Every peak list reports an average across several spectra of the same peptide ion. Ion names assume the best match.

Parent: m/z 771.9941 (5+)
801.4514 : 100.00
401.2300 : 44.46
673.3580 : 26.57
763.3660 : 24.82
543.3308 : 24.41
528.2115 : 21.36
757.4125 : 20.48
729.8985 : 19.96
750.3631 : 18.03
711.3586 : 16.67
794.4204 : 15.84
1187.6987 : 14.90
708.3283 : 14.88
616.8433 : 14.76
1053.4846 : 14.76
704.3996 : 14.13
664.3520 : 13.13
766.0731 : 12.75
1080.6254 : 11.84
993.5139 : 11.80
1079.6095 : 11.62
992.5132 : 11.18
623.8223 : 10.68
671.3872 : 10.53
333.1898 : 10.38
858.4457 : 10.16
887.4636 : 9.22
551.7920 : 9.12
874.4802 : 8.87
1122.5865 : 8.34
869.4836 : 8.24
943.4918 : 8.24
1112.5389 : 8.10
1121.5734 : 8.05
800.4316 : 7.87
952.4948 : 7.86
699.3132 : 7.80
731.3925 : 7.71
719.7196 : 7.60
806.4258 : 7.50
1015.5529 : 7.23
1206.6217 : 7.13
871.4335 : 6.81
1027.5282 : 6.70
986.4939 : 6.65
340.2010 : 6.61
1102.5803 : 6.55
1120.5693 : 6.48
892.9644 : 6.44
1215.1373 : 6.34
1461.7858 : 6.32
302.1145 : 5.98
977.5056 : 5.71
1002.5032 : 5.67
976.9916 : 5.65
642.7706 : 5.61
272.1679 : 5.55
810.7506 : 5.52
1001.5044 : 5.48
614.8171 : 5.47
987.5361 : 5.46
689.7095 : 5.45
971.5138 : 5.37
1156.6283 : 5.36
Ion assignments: y7 704.3996; y8 801.4514; y8(2+) 401.2300; y10 1015.5529; y17(2+) 976.9916; y18(2+) 1027.5282; y31(3+) 1112.5389; b9 987.5361; b10 1102.5803; b10(2+) 551.7920; b12(2+) 623.8223; b13(2+) 673.3580; b14(2+) 729.8985; b15(2+) 794.4204; b16(2+) 858.4457; b18(2+) 952.4948; b22(2+) 1215.1373; b6-18 671.3872; b12-18(2+) 614.8171; b13-18(2+) 664.3520; b17-18(2+) 892.9644; b18-18(2+) 943.4918; b19-17(2+) 992.5132; b22-17(2+) 1206.6217; internal WD 302.1145; internal PNK 340.2010; internal PEWD 528.2115; y17(2+) iso1 977.5056
Best candidate: HNLRAPLANN[Deamidated]GSVLEQSTPNKWPEWDVPGGQLTTK
Reliability: 0.55
Not ruled out: HN[Deamidated]LRAPLANNGSVLEQSTPNKWPEWDVPGGQLTTK (confidence 0.30); HNLRAPLAN[Deamidated]NGSVLEQSTPNKWPEWDVPGGQLTTK (confidence 0.05)
Localization is not certain.

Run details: The sample was obtained from Escherichia coli. Fragmented by HCD.